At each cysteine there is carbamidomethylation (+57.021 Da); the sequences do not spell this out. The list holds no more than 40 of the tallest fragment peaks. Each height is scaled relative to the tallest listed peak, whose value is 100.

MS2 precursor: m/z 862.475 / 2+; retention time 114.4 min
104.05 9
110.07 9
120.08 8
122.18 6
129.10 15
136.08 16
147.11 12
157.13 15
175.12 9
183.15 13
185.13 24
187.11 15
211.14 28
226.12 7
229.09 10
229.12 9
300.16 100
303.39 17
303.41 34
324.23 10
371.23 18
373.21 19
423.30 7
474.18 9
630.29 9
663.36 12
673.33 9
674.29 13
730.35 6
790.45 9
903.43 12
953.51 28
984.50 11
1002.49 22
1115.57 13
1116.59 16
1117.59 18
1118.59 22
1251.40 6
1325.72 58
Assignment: ALDVPLIVTEHYPEK
Assignment confidence: almost certain, 99%
Other candidates: none close
PTMs: none; Calculated mass: 1722.9192 Da; Bond coverage: 9 of 14; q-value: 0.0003; From protein: Isochorismatase domain-containing protein 1 (Dmel\CG3663, Q9W127); Protein positions: 47-61; Measured neutral mass: 1722.935 Da; Order not shown by the fragments: A1-L2, P5-L6, T9-E10, H11-Y12, P13-E14
Assignments:
mz,ion
110.07,imm. H
129.10,y1-H2O
136.08,imm. Y
147.11,y1
157.13,a2
183.15,internal PL-CO
185.13,b2
211.14,internal PL
229.12,internal LD
300.16,b3
324.23,internal PLI
373.21,y3
423.30,internal VPLI
663.36,y11 2+
673.33,y5
903.43,y7
1002.49,y8
1115.57,y9
1325.72,y11

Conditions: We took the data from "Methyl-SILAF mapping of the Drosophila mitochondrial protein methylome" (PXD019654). Source species: Drosophila melanogaster. Proteins were cut into peptides with trypsin. The fragments were produced by HCD.